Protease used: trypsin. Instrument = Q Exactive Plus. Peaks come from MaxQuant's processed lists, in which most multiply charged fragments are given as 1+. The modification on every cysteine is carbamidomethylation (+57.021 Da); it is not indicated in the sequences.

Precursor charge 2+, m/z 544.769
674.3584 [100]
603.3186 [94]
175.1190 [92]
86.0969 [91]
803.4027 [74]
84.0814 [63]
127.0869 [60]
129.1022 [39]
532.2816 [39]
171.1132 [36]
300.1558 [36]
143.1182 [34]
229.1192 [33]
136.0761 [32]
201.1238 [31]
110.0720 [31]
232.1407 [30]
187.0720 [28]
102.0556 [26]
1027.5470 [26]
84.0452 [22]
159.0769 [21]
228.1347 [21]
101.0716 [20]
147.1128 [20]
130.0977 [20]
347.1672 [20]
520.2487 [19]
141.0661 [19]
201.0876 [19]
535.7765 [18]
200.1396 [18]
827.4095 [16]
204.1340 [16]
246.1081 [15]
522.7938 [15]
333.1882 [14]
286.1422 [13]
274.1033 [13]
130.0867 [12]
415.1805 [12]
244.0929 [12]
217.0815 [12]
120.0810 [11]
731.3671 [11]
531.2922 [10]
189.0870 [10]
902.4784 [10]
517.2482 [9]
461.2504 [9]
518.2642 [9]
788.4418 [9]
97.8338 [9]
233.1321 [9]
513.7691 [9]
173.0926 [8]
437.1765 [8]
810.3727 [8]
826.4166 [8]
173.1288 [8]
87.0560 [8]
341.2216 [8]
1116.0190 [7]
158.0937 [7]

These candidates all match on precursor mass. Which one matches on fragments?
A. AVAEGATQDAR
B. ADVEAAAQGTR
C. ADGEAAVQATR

Select B (ADVEAAAQGTR).

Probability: 99%
Peak assignments:
- 84.0452: imm(E-H2O)
- 101.0716: imm(Q)
- 102.0556: imm(E)
- 158.0937: y1-NH3
- 159.0769: a2
- 175.1190: y1
- 187.0720: b2
- 286.1422: b3
- 300.1558: int. VEA
- 333.1882: y3
- 415.1805: b4
- 461.2504: y4
- 532.2816: y5
- 603.3186: y6
- 674.3584: y7
- 803.4027: y8
- 902.4784: y9